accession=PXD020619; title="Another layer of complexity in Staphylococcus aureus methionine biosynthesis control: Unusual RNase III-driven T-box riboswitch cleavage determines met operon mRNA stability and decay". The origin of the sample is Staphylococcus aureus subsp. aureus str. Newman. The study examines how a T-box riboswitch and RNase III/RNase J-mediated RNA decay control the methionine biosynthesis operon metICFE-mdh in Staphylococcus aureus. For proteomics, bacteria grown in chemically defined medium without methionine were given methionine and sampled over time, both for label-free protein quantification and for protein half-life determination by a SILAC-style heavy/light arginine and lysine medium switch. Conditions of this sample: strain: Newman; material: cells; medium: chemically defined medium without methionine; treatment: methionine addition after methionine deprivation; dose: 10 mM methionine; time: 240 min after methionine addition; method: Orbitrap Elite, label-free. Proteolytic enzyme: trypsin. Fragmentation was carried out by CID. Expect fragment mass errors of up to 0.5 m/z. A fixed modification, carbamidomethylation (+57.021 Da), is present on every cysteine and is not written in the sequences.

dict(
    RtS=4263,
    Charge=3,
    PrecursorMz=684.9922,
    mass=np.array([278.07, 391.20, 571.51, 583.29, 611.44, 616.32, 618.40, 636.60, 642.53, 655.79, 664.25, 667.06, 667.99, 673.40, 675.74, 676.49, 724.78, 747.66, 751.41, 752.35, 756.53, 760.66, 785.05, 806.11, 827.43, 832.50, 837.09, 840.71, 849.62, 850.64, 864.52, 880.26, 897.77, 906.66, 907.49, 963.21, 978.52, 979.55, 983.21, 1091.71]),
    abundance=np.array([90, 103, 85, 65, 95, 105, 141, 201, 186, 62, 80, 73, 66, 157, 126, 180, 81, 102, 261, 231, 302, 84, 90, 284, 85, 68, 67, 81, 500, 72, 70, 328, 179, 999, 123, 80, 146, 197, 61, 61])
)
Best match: AGINSVQELADKSEADM[+15.9949]MK
Certainty: about even
Runners-up: AGINSVQELADKSEADMM[+15.9949]K, about even
Same sequence; the site is what is uncertain.
Protein match: DNA-directed RNA polymerase subunit alpha (rpoA, A6QJ66) | Taxon: Staphylococcus aureus | Precursor neutral mass: 2051.955 Da
Assigned peaks (best match): 906.66 is y16 2+ | 849.62 is y15 2+ | 756.53 is y13 2+ | 806.11 is y14 2+ or b16-H2O 2+ | 642.53 is y17 3+ or a7 | 611.44 is y5 | 278.07 is y2 | 571.51 is y10 2+ | 827.43 is y7 | 840.71 is y15-H2O 2+ | 963.21 is y17 2+